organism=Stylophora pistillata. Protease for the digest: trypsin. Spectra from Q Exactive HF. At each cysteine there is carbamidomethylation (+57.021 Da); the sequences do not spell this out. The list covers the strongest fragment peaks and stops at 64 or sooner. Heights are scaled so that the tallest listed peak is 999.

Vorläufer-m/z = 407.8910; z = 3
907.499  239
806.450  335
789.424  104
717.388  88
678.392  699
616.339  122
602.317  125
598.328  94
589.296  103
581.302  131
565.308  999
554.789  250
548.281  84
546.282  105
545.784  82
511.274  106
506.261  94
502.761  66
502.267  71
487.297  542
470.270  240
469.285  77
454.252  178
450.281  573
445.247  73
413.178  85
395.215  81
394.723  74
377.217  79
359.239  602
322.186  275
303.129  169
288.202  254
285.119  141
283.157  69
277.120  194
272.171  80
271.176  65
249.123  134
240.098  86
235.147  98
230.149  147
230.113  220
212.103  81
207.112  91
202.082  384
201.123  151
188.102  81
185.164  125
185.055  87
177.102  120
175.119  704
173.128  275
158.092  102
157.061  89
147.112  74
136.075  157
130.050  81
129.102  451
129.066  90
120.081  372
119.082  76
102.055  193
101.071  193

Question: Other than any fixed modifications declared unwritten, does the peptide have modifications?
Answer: Yes, the peptide is modified: deamidation on N7.

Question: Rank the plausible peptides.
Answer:
  ISNTQLN(deam)KFR, firm

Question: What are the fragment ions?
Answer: 175.119 is y(1); 322.186 is y(2); 450.281 is y(3); 565.308 is y(4); 283.157 is y(4)(2+); 678.392 is y(5); 806.450 is y(6); 907.499 is y(7); 454.252 is y(7)(2+); 511.274 is y(8)(2+); 554.789 is y(9)(2+); 201.123 is b(2); 158.092 is y(1)-NH3; 548.281 is y(4)-NH3; 789.424 is y(6)-NH3; 395.215 is y(6)-NH3(2+); 445.247 is y(7)-H2O(2+); 502.267 is y(8)-H2O(2+); 502.761 is y(8)-NH3(2+); 545.784 is y(9)-H2O(2+); 546.282 is y(9)-NH3(2+); 173.128 is a(2); 202.082 is int SN; 212.103 is int TQ-H2O; 230.113 is int TQ; 285.119 is int SNT-H2O; 303.129 is int SNT; 101.071 is Imm-Q; 120.081 is Imm-F

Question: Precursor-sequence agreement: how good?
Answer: Calculated m/z 407.8911 implies an error of -0.1 ppm.

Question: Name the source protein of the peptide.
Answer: Carbonic anhydrase 2 (Ca2, A0A2B4RR53), residues 265 to 274; the same sequence is also encoded elsewhere (other genes: 1).